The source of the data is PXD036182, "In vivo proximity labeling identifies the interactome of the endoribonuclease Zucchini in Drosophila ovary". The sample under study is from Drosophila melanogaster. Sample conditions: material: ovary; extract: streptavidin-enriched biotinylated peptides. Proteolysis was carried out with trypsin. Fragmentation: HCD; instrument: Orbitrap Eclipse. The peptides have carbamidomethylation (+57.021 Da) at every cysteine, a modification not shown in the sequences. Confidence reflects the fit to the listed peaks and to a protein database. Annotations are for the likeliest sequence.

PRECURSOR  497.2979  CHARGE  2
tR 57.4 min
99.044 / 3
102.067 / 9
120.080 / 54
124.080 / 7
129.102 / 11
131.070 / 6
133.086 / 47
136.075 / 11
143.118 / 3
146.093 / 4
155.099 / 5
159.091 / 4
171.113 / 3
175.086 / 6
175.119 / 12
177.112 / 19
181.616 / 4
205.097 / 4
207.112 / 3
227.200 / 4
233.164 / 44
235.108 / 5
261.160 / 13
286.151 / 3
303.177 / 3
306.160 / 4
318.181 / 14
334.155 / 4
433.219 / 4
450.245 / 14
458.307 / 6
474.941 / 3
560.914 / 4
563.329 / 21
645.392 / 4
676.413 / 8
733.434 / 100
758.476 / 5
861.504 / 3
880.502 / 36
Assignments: 175.119 y1 +R; 303.177 y2 +Q; 450.245 y3 +F; 563.329 y4 +L; 676.413 y5 +L; 733.434 y6 +G; 880.502 y7 +F; 261.160 b2 +IF; 318.181 b3 +G; 286.151 y2-NH3; 433.219 y3-NH3; 233.164 a2; 143.118 GL-CO internal; 171.113 GL internal; 205.097 FG internal; 120.080 Imm-F
Ranking:
- IFGLLFQR (prob. 0.99)
PTMs: none
Chemical formula: C49H76N12O10
Precursor error: +0.5 ppm
Intensity explained: 65%
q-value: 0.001
Source protein: Exportin-2 (Cse1, Q9XZU1)
Protein positions: 773-780
Organism: Drosophila melanogaster
Specificity: one end was not made by the enzyme